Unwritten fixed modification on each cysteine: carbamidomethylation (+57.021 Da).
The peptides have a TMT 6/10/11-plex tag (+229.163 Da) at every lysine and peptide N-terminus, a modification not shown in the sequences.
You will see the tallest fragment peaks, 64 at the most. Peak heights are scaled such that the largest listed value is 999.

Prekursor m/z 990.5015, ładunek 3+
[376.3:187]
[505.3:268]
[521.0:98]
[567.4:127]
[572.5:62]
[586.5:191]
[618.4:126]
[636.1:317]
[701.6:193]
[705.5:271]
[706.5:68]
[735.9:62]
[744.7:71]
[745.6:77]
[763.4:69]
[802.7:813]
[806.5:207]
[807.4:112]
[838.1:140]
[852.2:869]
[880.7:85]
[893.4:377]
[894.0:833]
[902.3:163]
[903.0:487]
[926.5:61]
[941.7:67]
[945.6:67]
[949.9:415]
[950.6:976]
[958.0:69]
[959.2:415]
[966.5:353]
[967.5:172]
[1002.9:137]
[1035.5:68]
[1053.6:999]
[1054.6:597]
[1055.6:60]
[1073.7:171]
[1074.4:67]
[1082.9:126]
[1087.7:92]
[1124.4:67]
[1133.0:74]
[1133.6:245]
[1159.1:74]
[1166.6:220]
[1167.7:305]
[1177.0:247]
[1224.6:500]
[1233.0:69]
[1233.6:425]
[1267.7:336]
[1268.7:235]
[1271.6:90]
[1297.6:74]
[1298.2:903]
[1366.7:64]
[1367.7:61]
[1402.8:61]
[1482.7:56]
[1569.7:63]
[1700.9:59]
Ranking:
1. AEHPVYNMVMSDVTISCTSLEK, probability 0.99
Theoretical neutral mass: 2968.4750 Da; Error: +2.6 ppm; Intensity explained: 63%; Cleavages seen: 17 of 21; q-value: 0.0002; Species: Homo sapiens; Order taken from the database: A1-H3, P4-V5, S11-D12
Assigned peaks:
376.3  y1
505.3  y2
521.0  b7²⁺
567.4  b3
586.5  b8²⁺
618.4  y3
636.1  b9²⁺
701.6  b10²⁺
705.5  y4
706.5  y4 M+1
735.9  b11-H2O²⁺
763.4  b5
802.7  b12²⁺
806.5  y5
807.4  y5 M+1
852.2  b13²⁺
893.4  b14-H2O²⁺
902.3  b14²⁺
926.5  b6
949.9  b15-H2O²⁺
959.2  b15²⁺
966.5  y6
967.5  y6 M+1
1002.9  b16²⁺
1035.5  y7-H2O
1053.6  y7
1054.6  y7 M+1
1073.7  b17-H2O²⁺
1082.9  b17²⁺
1133.0  b18²⁺
1166.6  y8
1167.7  b19-H2O²⁺
1177.0  b19²⁺
1233.0  b20²⁺
1267.7  y9
1268.7  y9 M+1
1297.6  b21²⁺
1366.7  y10
1367.7  y10 M+1

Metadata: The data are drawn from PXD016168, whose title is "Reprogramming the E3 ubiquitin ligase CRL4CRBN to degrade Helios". The biological source of the sample is Homo sapiens. Conditions of this sample: run type: fraction series; strain: Jurkat; material: cells; health: T-cell acute lymphoblastic leukemia cell line; time: 4 hours; tmt channels: vehicle (DMSO) x3, ALV1 1 µM, ALV2 1 µM; fraction: 1. The protease used was trypsin. Data were collected with CID fragmentation on Orbitrap Fusion Lumos. MS2 resolution: low (0.5 m/z tolerance).